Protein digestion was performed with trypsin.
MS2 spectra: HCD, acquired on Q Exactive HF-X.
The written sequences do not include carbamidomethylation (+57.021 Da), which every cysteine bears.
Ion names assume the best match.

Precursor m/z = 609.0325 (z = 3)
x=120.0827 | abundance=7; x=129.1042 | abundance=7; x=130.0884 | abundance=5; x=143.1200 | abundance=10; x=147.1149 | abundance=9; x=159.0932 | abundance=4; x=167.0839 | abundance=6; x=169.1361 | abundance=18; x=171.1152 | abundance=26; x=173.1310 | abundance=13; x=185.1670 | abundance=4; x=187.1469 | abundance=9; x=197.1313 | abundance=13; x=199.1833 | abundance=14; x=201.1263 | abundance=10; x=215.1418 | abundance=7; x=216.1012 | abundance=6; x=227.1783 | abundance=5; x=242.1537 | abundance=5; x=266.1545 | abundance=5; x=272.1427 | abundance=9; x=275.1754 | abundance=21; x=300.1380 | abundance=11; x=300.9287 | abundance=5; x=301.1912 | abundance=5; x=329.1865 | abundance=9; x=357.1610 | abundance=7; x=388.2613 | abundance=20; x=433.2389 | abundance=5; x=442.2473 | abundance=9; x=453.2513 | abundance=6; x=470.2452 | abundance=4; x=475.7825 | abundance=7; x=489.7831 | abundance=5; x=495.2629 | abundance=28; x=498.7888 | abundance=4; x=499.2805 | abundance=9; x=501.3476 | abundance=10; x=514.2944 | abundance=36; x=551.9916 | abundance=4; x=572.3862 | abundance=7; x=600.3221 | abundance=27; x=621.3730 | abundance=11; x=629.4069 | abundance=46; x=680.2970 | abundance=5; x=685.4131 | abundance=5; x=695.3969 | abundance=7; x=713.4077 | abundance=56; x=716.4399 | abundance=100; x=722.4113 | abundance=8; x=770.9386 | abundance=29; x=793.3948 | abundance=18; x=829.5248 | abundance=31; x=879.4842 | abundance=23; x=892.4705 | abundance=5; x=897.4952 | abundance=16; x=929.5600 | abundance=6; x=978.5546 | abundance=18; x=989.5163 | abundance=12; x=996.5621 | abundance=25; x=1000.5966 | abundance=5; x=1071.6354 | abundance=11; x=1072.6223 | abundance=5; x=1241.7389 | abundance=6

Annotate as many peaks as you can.
- 716.4399: y8
- 713.4077: b6
- 629.4069: y7
- 829.5248: y9
- 600.3221: b5
- 171.1152: internal IG
- 996.5621: b9
- 879.4842: b8-H2O
- 275.1754: y3
- 388.2613: y4
- 978.5546: b9-H2O
- 897.4952: b8
- 199.1833: internal II-CO
- 197.1313: b2-H2O
- 501.3476: y5
- 201.1263: y2-NH3
- 143.1200: internal IG-CO
- 187.1469: a2
- 329.1865: internal ISGA
- 147.1149: y1
- 215.1418: b2
- 695.3969: b6-H2O
- 129.1042: y1-H2O
- 120.0827: immonium F
- 572.3862: y6
- 453.2513: b4
- 216.1012: internal SGA
- 227.1783: internal II
- 685.4131: a6
- 489.7831: b9-H2O^2
- 130.0884: y1-NH3
- 242.1537: internal GAI
- 498.7888: b9^2

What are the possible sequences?
TITHFIPSVISGAIIGAK, very high

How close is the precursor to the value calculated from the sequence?
Calculated m/z: 609.0242; error: +13.5 ppm.

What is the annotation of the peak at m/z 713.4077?
The ion b6 gives the peak at m/z 713.4077; it corresponds to the first 6 residues (TITHFI), charge 1+.